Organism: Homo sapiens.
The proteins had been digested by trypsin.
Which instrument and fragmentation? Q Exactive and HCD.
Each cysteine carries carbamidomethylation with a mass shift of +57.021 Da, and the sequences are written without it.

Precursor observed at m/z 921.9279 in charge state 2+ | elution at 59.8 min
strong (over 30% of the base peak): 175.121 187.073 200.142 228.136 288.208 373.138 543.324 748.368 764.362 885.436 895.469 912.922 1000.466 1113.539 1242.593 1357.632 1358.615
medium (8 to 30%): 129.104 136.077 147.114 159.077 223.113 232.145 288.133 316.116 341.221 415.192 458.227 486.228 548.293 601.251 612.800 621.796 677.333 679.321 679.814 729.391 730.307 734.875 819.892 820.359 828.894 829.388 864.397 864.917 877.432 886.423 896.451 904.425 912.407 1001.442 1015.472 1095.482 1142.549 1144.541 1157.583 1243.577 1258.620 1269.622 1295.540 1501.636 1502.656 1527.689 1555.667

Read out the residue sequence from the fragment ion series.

Precursor m/z 921.9279 at 2+ works out to 1841.841 Da neutral mass.

For the y series, read from the C-terminus and start from water plus a proton (19.018):
y1 175.121: +156.103 = R
y2 288.208: +113.087 = L/I
y4 548.293: +260.085 = a gap (could be E + M, in either order)
y5 677.333: +129.040 = E
y6 748.368: +71.035 = A
y7 885.436: +137.068 = H
y8 1000.466: +115.030 = D
y9 1113.539: +113.073 = L/I
y10 1242.593: +129.054 = E
y11 1357.632: +115.039 = D
Between the last y ion and the whole peptide (MH+): 485.22 = a gap (residues unknown)

We read the b series from the N-terminus, starting from a proton (1.007):
b? 187.073: +186.066 = a gap (could be W, or A + D, or E + G, in either order)
b? 316.116: +129.043 = E
b? 373.138: +57.022 = G
b? 486.228: +113.090 = L/I
b? 601.251: +115.023 = D
b? 730.307: +129.056 = E
b? 1095.482: +365.175 = a gap (residues unknown)

What the steps support is <186.066>EGLDELDHAE<260.085>LR; they leave the rest open. Any L could be I.

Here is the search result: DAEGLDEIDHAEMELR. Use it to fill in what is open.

DA accounts for the 186.066 gap (calc. 186.064).
ME accounts for the 260.085 gap (calc. 260.083).
Calculated mass 1841.810 Da; observed 1841.841 Da.

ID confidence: 99%
Ion assignments: 159.077 [a2] | 175.121 [y1] | 187.073 [b2] | 288.208 [y2] | 316.116 [b3] | 373.138 [b4] | 458.227 [a5] | 486.228 [b5] | 548.293 [y4] | 601.251 [b6] | 612.800 [y10-H2O++] | 621.796 [y10++] | 677.333 [y5] | 679.321 [y11++] | 730.307 [b7] | 748.368 [y6] | 764.362 [y13++] | 819.892 [y14-H2O++] | 820.359 [y14-NH3++] | 828.894 [y14++] | 829.388 [y14++ iso1] | 864.397 [y15++] | 885.436 [y7] | 912.922 [parent-H2O++] | 1000.466 [y8] | 1095.482 [b10] | 1113.539 [y9] | 1242.593 [y10] | 1295.540 [b12] | 1357.632 [y11] | 1527.689 [y13]